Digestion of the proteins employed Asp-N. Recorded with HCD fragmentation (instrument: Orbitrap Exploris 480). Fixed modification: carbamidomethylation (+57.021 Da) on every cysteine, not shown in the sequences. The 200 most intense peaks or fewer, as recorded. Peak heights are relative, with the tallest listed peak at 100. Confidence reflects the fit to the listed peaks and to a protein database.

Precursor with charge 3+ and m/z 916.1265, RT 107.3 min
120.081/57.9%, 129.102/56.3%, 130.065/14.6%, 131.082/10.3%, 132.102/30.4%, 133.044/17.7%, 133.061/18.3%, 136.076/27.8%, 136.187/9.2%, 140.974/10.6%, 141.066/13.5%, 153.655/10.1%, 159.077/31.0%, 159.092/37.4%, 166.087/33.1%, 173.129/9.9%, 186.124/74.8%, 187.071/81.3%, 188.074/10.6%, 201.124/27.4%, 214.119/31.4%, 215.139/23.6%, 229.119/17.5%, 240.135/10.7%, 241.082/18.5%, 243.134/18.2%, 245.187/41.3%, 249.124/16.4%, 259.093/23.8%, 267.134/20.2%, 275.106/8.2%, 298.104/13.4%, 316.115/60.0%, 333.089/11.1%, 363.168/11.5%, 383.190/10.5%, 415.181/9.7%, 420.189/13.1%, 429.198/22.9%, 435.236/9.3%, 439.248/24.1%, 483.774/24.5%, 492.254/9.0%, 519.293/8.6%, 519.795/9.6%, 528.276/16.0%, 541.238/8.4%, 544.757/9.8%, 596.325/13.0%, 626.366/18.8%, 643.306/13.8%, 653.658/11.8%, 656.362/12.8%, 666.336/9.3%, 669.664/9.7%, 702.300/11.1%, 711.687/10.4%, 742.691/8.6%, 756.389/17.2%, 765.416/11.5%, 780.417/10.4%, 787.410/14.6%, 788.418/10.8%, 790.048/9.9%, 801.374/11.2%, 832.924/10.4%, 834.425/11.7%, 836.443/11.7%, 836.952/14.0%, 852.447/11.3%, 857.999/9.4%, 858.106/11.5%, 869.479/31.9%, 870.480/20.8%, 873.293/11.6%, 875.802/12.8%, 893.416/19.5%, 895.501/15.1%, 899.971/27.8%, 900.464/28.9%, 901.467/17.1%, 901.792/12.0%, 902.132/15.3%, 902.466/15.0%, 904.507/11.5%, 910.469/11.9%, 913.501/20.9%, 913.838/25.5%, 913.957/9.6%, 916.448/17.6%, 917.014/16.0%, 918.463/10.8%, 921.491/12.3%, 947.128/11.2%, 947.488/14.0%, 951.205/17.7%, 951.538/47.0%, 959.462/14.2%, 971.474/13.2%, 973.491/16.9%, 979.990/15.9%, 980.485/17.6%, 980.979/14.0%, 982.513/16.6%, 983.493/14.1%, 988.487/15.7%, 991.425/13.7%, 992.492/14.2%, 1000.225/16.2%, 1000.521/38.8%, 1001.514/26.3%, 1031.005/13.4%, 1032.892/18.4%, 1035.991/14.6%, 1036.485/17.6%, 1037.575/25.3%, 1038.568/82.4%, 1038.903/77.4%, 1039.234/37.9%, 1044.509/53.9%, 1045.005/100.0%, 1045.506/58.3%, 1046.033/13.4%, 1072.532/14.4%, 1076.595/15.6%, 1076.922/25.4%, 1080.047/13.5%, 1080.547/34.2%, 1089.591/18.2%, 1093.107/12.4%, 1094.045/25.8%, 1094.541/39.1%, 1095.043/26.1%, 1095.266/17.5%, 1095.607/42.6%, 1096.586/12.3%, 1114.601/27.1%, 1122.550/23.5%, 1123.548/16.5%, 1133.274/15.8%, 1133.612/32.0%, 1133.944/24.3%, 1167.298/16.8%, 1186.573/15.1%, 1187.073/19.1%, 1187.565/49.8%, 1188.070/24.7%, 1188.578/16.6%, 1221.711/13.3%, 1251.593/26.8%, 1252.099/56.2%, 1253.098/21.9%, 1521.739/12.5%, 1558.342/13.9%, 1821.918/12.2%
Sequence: NVGKEDLLMWSIRQQCEVGEELI, confident, 99%
Modified residues: only the fixed ones
Elemental formula: C118H192N32O39S2
Precursor mass error: +4.0 ppm
Bond coverage: 13 of 22
Neutral mass: 2745.358 Da
Termini: one end was not made by the enzyme
Fragment assignments: 132.102 -> y1 | 133.044 -> imm. C(cam) | 159.092 -> imm. W | 186.124 -> a2 | 214.119 -> b2 | 245.187 -> y2 | 298.104 -> GEE-H2O internal | 316.115 -> GEE internal | 415.181 -> EVGE internal | 429.198 -> GEEL internal | 435.236 -> b8^2 | 492.254 -> b9-NH3^2 | 528.276 -> b5 | 643.306 -> b6 | 756.389 -> b7 | 852.447 -> b8-NH3 | 869.479 -> b8 | 870.480 -> b8 13C | 899.971 -> b15^2 | 971.474 -> b16-NH3^2 | 979.990 -> b16^2 | 980.485 -> b16^2 13C | 980.979 -> b16^2 13C2 | 982.513 -> b9-H2O | 983.493 -> b9-NH3 | 1000.521 -> b9 | 1035.991 -> b17-NH3^2 | 1036.485 -> b17-NH3^2 13C | 1044.509 -> b17^2 | 1045.005 -> b17^2 13C | 1045.506 -> b17^2 13C2 | 1094.045 -> b18^2 | 1094.541 -> b18^2 13C | 1095.043 -> b18^2 13C2 | 1122.550 -> b19^2 | 1251.593 -> b21^2 | 1252.099 -> b21^2 13C